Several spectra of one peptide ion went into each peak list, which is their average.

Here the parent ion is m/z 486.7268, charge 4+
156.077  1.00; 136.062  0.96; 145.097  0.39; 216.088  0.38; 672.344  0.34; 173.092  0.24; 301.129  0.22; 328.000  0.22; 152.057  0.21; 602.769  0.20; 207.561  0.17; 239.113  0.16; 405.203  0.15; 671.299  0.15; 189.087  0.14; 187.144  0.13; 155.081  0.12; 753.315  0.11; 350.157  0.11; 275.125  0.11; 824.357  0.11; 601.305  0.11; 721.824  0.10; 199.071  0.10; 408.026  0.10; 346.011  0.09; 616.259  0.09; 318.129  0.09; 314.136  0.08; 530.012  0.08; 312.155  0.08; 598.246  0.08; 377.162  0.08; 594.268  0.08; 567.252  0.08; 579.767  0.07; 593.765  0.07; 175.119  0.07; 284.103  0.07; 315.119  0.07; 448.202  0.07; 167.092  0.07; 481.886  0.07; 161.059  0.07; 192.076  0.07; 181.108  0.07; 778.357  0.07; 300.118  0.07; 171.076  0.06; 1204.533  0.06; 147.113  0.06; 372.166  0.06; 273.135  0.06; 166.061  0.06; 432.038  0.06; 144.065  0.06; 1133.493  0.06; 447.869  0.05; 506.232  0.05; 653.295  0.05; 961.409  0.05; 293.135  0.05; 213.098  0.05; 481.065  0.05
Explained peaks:
156.08 y1
293.14 y2
350.16 y3
616.26 y5
753.32 y6
377.16 y6²⁺
824.36 y7
961.41 y8
1133.49 y10
567.25 y10²⁺
1204.53 y11
602.77 y11²⁺
671.30 y12²⁺
447.87 y12³⁺
721.82 y13²⁺
173.09 b2
275.13 y2-H2O
598.25 y5-H2O
593.77 y11-H2O²⁺
155.08 b2-H2O
145.10 a2
300.12 TDT-H2O internal
318.13 TDT internal
448.20 y12³⁺+i
594.27 y11-H2O²⁺+i
Leading candidate: ATDTLTHATAHAHEHGHH [99%]
Modified residues: none | Cleavages seen: 12 of 17 | Protein: Cytochrome bo(3) ubiquinol oxidase subunit 3 (cyoC, P0ABJ3)

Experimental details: The sample was sourced from Escherichia coli. Peptides were fragmented with HCD.